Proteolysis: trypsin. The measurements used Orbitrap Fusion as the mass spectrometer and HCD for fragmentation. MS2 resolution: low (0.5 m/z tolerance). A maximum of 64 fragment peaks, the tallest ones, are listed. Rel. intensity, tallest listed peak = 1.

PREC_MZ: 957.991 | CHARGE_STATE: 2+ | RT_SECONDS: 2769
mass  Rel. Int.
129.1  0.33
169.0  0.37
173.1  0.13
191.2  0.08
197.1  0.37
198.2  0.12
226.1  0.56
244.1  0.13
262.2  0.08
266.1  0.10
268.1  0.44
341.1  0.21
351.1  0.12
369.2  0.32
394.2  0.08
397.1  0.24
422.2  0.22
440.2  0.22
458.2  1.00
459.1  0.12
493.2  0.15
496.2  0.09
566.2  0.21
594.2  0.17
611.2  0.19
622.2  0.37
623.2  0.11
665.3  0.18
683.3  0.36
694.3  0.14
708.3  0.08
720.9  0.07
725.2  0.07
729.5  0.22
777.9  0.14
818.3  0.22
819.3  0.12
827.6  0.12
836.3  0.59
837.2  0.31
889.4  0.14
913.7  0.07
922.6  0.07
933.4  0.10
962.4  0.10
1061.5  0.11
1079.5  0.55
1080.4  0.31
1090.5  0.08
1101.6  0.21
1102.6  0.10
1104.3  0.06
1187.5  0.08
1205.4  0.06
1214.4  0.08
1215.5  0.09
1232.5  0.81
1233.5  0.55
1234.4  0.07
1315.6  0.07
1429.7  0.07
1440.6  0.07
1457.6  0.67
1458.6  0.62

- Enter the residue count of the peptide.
  19 residues long.

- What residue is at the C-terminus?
  Alanine, i.e. A.

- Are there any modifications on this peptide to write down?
  No.

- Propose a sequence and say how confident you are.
    AAKPDQPQPPAMPQPVATA (confidence 0.99)

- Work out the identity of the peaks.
  173.1 [y(2)-H2O+] | 191.2 [y(2)+] | 244.1 [y(3)-H2O+] | 262.2 [y(3)+] | 351.1 [b(4)-NH3+] | 440.2 [y(5)-H2O+] | 458.2 [y(5)+] | 459.1 [y(5)+ isotope] | 594.2 [b(6)-NH3+] | 611.2 [b(6)+] | 665.3 [y(7)-H2O+ or b(13)++] | 683.3 [y(7)+] | 708.3 [b(7)+] | 729.5 [b(14)++] | 777.9 [b(15)++] | 818.3 [b(8)-H2O+] | 827.6 [b(16)++] | 836.3 [b(8)+] | 837.2 [b(8)+ isotope] | 922.6 [y(18)++] | 933.4 [b(9)+] | 1061.5 [y(11)-H2O+] | 1079.5 [y(11)+] | 1080.4 [y(11)+ isotope] | 1101.6 [b(11)+] | 1102.6 [b(11)+ isotope] | 1214.4 [b(12)-H2O+] | 1215.5 [b(12)-NH3+] | 1232.5 [b(12)+] | 1233.5 [b(12)+ isotope] | 1429.7 [a(14)+] | 1440.6 [b(14)-NH3+] | 1457.6 [b(14)+] | 1458.6 [b(14)+ isotope]

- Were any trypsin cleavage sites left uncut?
  Count: 0.

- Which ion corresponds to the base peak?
  The ion y(5)+ accounts for m/z 458.2: the last 5 residues (PVATA), charge 1+.

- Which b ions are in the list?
  b6, b7, b8, b9, b11, b12, b14, b15 and b16.

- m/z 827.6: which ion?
  The signal at m/z 827.6 corresponds to b(16)++, namely the first 16 residues (AAKPDQPQPPAMPQPV), charge 2+.